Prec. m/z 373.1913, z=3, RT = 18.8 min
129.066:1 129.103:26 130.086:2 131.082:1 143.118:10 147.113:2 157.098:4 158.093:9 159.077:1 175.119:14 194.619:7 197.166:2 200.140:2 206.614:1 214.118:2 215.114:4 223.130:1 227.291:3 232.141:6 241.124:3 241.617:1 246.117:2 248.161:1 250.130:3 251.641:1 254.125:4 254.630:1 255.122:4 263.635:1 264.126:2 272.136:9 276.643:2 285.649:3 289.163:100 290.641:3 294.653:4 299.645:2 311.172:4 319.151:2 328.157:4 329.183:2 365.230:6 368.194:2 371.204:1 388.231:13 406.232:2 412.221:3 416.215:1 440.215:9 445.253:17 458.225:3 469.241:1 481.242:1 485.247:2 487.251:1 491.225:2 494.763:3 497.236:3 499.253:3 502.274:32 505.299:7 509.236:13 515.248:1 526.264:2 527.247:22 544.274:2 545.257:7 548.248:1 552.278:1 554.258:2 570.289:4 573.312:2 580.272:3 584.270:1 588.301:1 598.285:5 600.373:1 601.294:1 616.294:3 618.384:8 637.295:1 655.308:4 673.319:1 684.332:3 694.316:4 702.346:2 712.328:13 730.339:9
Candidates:
#1 EGK[Methyl]ESAGGVGGR (0.85)
PTMs: methylation on K3 | Calculated monoisotopic mass: 1116.5523 Da | Mass error: -0.2 ppm | Residues whose order the peaks leave open: G2-K3
Explained peaks: y1 at 175.119; y2 at 232.141; y3 at 289.163; y4 at 388.231; y4²⁺ at 194.619; y5 at 445.253; y5²⁺ at 223.130; y6 at 502.274; y6²⁺ at 251.641; y7 at 573.312; y11²⁺ at 494.763; b3 at 329.183; b4 at 458.225; b5 at 545.257; b6 at 616.294; b7 at 673.319; b8 at 730.339; y1-NH3 at 158.093; y2-NH3 at 215.114; y3-NH3 at 272.136; y4-NH3 at 371.204; y6-NH3 at 485.247; b3-H2O at 311.172; b4-H2O at 440.215; b5-H2O at 527.247; b5-H2O²⁺ at 264.126; b6-H2O at 598.285; b6-H2O²⁺ at 299.645; b7-H2O at 655.308; b7-H2O²⁺ at 328.157; b8-H2O at 712.328; a2 at 159.077; a6 at 588.301; a8 at 702.346; int(AG) at 129.066; int(GV-CO) at 129.103; int(GV) at 157.098; int(GK[Methyl]) at 200.140; int(GGV) at 214.118; int(GK[Methyl]ES) at 416.215

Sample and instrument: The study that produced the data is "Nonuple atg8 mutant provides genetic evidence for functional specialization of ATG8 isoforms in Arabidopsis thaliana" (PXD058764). Material from Arabidopsis thaliana was analysed. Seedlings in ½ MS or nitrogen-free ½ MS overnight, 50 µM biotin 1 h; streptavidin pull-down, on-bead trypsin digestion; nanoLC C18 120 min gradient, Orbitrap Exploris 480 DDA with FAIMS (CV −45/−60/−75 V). The digest was prepared with trypsin. Mass spectrometer Orbitrap Exploris 480, fragmentation HCD.